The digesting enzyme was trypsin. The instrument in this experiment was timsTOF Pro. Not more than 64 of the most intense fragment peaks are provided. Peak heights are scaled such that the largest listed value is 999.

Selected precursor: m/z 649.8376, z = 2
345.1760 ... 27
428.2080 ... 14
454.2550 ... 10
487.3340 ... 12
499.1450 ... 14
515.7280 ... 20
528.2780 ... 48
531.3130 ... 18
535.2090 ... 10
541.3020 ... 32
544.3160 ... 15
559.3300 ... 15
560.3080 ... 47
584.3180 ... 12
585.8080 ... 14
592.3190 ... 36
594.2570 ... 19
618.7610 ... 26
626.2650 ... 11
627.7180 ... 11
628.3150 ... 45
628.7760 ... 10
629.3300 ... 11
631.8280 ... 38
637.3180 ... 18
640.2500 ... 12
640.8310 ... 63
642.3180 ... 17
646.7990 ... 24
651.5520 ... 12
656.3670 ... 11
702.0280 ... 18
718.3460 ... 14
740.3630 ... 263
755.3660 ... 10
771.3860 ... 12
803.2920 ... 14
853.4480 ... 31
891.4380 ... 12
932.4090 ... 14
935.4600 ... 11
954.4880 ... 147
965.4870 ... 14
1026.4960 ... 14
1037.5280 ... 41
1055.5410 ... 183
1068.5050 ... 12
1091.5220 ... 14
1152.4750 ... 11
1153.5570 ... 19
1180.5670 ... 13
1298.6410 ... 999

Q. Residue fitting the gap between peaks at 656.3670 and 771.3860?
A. It works out to 115.0190, which fits aspartate (D) (residue mass 115.0269).

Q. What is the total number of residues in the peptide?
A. It has 11 residues.

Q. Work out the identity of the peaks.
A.
  528.2780 y4
  740.3630 y6 +PD
  853.4480 y7 +I
  954.4880 y8 +T
  1055.5410 y9 +T
  592.3190 y10++ +K
  345.1760 b3 +DKT
  656.3670 b6 +TIP
  771.3860 b7 +D
  1037.5280 y9-H2O
  428.2080 b4-H2O
  541.3020 b5-H2O
  640.8310 parent-H2O++
  594.2570 internal PDYFA

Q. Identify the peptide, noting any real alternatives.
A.
1. DKTTIPDYFAK, probability 0.99